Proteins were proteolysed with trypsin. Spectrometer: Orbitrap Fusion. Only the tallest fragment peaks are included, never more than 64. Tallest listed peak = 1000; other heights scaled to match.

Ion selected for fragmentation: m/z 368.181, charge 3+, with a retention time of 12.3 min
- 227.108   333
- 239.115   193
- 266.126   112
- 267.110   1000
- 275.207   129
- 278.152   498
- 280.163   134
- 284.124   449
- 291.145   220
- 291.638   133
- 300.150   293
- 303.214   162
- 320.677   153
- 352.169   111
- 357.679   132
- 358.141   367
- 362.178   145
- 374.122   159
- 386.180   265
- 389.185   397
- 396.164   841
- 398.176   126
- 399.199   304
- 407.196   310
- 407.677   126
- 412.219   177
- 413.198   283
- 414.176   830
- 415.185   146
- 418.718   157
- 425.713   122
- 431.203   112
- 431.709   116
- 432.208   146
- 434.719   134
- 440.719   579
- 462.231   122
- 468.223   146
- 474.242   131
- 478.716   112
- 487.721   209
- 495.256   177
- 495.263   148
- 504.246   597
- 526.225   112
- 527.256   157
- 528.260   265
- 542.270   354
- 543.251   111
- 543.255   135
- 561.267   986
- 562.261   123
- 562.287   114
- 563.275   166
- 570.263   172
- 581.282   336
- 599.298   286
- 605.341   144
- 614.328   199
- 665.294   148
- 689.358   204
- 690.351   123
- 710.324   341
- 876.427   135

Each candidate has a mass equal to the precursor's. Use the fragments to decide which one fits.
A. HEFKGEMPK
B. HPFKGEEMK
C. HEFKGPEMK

C
Count of matched b and y ions: 10 for A, 5 for B and 12 for C.

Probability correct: 0.99
Annotation: {"239.115": "a2", "267.110": "b2", "278.152": "y2", "284.124": "GPE internal", "291.145": "b5-H2O^2", "291.638": "b5-NH3^2", "300.150": "b5^2", "358.141": "PEM internal", "362.178": "precursor-H2O^3", "386.180": "a3", "389.185": "y3-H2O", "396.164": "b3-H2O", "407.196": "y3", "412.219": "KGPE internal", "413.198": "b7^2", "414.176": "b3", "418.718": "y7^2", "462.231": "EFKG internal", "478.716": "b8^2", "504.246": "y4", "542.270": "b4", "543.255": "y5-H2O", "561.267": "y5", "581.282": "b5-H2O", "689.358": "y6"}